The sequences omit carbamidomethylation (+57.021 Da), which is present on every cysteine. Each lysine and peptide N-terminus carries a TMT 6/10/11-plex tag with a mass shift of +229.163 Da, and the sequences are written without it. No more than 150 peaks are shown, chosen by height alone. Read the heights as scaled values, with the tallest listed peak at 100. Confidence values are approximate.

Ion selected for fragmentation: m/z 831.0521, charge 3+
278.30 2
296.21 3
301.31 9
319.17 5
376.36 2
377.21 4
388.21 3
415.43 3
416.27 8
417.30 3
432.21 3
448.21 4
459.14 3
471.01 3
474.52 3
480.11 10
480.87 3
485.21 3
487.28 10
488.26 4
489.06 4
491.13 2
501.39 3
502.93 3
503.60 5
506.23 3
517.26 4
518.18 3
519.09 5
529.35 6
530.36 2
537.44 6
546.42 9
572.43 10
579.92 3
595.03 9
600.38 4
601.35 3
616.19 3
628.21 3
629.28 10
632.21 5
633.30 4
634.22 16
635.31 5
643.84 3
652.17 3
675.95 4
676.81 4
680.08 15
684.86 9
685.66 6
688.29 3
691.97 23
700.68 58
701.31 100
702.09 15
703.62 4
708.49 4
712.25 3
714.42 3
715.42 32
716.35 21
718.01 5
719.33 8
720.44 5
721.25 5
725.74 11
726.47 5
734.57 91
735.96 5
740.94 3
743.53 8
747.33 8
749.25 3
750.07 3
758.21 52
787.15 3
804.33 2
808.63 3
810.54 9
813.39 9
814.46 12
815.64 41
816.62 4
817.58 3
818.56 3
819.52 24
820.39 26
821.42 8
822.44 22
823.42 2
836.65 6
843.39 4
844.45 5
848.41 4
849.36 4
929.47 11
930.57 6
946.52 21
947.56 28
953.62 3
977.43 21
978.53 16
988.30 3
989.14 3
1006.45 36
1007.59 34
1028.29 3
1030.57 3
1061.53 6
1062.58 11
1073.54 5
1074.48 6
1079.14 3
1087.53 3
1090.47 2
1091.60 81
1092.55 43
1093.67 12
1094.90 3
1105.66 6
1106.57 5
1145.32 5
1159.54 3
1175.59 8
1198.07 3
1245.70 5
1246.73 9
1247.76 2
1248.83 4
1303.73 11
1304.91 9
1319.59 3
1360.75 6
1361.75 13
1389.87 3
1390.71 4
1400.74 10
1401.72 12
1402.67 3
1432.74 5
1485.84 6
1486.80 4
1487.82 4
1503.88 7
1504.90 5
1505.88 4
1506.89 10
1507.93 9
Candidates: {"MAAEDTENPPTVWWDAESGR": 0.99}
Modified residues: only the fixed ones; Molecular formula: C105[13C]4H160N27[15N]O37S; Theoretical neutral mass: 2490.1324 Da; Precursor error: +0.8 ppm; Share of listed intensity explained: 45%; Backbone bonds with an ion: 11 of 19; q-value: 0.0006; Protein match: OV-16 antigen (PAPYR_2988, A0ABQ8UNK3); Protein positions: 61-80; Protein's organism: Paratrimastix pyriformis; Residues the ladder does not order: M1-A2, A3-D5, P10-V12, D15-A16, S18-R20
Ion assignments:
* 319.17 = y3
* 432.21 = b2
* 448.21 = y4
* 546.42 = b8++
* 595.03 = y10-H2O++ or b9++
* 634.22 = y6
* 635.31 = y6 13C
* 684.86 = b11-H2O++
* 691.97 = y12-H2O++
* 701.31 = y12++
* 719.33 = a5
* 734.57 = b12-H2O++
* 747.33 = b5
* 758.21 = y13++
* 813.39 = y14-H2O++
* 820.39 = y7
* 821.42 = y7 13C
* 822.44 = y14++
* 848.41 = b6
* 929.47 = b14++
* 977.43 = b7
* 978.53 = b7 13C
* 1006.45 = y8
* 1073.54 = b8-H2O
* 1074.48 = b8-NH3
* 1091.60 = b8
* 1092.55 = b8 13C
* 1303.73 = y11
* 1304.91 = y11 13C
* 1400.74 = y12

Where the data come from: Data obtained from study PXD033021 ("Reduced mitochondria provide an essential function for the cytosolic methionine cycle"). Species of origin: Paratrimastix pyriformis. For digestion, trypsin was used. Fragmentation was carried out by CID, with Orbitrap Fusion as the instrument. Fragments were measured at unit resolution, so match them within 0.5 m/z.